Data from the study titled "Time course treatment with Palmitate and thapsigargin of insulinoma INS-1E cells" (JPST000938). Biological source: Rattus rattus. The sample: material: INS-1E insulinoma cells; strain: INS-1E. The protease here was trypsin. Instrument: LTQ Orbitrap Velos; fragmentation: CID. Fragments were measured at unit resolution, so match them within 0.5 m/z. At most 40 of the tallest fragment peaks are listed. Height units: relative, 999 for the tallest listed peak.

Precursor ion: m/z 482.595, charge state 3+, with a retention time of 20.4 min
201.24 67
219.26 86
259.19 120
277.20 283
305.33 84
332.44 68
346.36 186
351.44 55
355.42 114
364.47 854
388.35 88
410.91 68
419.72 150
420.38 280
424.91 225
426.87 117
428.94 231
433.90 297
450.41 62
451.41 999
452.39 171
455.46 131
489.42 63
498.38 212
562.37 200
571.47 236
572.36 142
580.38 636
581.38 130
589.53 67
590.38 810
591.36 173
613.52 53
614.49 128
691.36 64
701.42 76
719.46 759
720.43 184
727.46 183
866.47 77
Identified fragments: 451.41 -> y1 +K[+304.2054], 580.38 -> y2 +E, 727.46 -> y3 +M[+15.9949], 364.47 -> y3^2+, 428.94 -> y4^2+ +E, 420.38 -> b1 +[+304.2054]-D, 590.38 -> b3 +GL, 719.46 -> b4 +E, 866.47 -> b5 +M[+15.9949], 433.90 -> b5^2+, 498.38 -> b6^2+ +E, 701.42 -> b4-H2O, 351.44 -> b4-H2O^2+, 424.91 -> b5-H2O^2+, 489.42 -> b6-H2O^2+, 562.37 -> a3 or y2-H2O, 452.39 -> y1 iso1, 581.38 -> y2 iso1, 591.36 -> b3 iso1, 720.43 -> b4 iso1
Match: [+304.2054]-DGLEM[+15.9949]EK[+304.2054]
Confidence in the match: 99%
Modifications: an iTRAQ 8-plex tag on the N-terminus, oxidation on M5 and an iTRAQ 8-plex tag on K7
Formula: C47[13C]14H104N14[15N]2O21S
Calculated monoisotopic mass: 1444.7693 Da
Explained intensity: 74%
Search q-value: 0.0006
Precursor neutral mass: 1444.763 Da